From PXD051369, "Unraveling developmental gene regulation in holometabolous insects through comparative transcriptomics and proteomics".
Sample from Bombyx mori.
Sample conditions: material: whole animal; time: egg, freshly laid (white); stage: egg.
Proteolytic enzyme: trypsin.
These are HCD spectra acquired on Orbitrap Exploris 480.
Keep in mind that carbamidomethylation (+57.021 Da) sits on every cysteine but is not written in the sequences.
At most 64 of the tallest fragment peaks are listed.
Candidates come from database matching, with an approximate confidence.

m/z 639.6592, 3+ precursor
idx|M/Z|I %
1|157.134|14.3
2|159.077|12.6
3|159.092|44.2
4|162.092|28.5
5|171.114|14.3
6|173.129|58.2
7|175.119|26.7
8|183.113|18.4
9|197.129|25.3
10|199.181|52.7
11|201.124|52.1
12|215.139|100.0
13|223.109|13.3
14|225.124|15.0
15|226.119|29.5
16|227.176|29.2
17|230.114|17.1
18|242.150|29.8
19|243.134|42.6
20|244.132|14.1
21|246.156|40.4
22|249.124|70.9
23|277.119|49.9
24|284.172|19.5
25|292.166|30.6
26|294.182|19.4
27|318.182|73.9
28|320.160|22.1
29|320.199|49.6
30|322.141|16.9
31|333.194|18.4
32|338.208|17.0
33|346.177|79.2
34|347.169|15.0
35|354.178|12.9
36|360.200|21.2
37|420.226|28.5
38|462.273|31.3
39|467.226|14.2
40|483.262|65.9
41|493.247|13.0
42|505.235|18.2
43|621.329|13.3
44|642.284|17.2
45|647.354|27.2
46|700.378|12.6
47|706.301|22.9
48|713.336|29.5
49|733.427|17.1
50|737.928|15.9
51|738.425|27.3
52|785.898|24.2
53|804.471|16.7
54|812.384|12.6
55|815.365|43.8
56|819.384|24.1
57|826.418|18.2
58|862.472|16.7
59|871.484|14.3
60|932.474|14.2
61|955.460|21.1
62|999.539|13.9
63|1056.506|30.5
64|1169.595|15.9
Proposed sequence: EILASYALTEIAHGSDAR
Confidence in the match: 90%
Competing matches: none close
PTMs: none
Chemical formula: C83H133N23O29
Theoretical neutral mass: 1915.9640 Da
Stretches of unproven order: E1-I2, L3-A7, A12-H13, G14-D16
Fragment matches: 175.119 y1, 215.139 a2, 225.124 b2-H2O, 243.134 b2, 246.156 y2, 322.141 int ASY, 338.208 b3-H2O, 505.235 y5, 713.336 y7, 826.418 y8, 955.460 y9, 1056.506 y10, 1169.595 y11